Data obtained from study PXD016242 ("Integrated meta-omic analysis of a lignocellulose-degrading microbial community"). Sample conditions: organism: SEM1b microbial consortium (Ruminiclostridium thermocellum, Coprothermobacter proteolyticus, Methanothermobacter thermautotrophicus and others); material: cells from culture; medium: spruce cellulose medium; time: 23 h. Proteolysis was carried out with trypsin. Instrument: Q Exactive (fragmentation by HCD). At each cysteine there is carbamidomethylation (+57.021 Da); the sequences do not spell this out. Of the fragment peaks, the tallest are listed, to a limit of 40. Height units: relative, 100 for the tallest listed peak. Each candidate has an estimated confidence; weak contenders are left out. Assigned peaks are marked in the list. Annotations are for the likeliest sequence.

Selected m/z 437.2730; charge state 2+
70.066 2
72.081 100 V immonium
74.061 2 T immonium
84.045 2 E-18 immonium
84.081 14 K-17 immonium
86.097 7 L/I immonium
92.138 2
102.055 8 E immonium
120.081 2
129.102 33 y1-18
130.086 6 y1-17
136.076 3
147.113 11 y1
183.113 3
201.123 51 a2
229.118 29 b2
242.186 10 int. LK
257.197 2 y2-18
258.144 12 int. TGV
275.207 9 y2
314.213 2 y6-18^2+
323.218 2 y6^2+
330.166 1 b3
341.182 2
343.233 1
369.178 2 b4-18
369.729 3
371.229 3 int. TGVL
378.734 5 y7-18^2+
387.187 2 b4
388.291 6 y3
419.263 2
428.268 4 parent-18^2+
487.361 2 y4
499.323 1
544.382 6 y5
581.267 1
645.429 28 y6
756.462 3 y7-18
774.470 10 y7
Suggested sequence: VETGVLKK (99%)
Elemental formula: C39H72N10O12
Calculated monoisotopic mass: 872.5331 Da
Matched intensity: 94%
Cleavages seen: 7 of 7
Source protein: Elongation factor 1-alpha (tuf, O27132)
Position in protein: 236-243
Observed mass: 872.531 Da